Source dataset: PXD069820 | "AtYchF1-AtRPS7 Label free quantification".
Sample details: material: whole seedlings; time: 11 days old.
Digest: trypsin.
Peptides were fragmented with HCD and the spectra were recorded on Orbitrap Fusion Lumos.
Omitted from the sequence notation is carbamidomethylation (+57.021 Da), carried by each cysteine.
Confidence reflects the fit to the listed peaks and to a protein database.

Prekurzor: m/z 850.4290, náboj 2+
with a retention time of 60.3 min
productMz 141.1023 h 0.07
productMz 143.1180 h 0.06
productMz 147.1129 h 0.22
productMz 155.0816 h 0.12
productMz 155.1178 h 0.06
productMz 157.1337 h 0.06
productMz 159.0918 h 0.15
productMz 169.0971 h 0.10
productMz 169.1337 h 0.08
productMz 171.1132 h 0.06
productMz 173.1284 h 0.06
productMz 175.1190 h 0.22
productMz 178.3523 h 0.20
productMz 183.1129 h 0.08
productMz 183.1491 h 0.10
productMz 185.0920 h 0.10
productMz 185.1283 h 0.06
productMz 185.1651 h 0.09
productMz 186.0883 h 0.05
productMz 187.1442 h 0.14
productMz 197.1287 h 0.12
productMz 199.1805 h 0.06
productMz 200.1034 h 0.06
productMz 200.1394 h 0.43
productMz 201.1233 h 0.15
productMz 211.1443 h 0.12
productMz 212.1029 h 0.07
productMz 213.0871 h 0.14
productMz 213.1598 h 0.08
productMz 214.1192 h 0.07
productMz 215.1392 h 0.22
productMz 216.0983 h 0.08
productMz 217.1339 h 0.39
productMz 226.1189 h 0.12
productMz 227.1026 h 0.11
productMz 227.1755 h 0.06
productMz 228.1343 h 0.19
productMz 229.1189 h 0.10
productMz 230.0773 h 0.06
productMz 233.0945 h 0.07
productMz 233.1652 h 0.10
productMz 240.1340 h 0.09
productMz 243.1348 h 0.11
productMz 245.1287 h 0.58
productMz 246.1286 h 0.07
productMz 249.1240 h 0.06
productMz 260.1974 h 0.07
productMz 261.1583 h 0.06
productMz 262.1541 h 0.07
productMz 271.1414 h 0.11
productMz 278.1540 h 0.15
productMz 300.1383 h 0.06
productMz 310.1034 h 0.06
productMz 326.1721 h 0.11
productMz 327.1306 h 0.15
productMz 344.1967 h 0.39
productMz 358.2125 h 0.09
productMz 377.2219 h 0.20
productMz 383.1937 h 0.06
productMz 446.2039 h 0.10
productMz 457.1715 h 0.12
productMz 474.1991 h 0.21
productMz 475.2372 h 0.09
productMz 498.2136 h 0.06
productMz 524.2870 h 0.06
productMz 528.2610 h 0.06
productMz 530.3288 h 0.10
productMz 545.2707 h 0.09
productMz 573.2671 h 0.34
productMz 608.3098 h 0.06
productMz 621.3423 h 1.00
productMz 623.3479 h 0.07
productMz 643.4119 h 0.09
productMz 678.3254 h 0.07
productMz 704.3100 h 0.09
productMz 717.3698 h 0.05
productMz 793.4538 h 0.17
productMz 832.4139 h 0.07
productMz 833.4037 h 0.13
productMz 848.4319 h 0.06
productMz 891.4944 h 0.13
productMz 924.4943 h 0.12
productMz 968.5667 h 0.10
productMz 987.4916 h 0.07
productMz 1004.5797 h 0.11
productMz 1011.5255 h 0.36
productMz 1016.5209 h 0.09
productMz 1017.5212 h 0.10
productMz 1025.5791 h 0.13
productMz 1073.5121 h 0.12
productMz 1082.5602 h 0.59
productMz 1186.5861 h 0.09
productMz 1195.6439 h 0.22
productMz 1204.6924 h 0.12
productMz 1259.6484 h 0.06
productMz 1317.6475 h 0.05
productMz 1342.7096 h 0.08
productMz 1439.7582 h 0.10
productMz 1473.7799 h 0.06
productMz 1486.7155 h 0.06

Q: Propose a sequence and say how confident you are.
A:
  EMPFIASMGIYVVSR, 99%

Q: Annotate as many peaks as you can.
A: 175.1190 = y1, 233.0945 = a2, 358.2125 = internal PFI, 623.3479 = y5, 793.4538 = y7, 924.4943 = y8, 1011.5255 = y9, 1082.5602 = y10, 1195.6439 = y11, 1342.7096 = y12, 1439.7582 = y13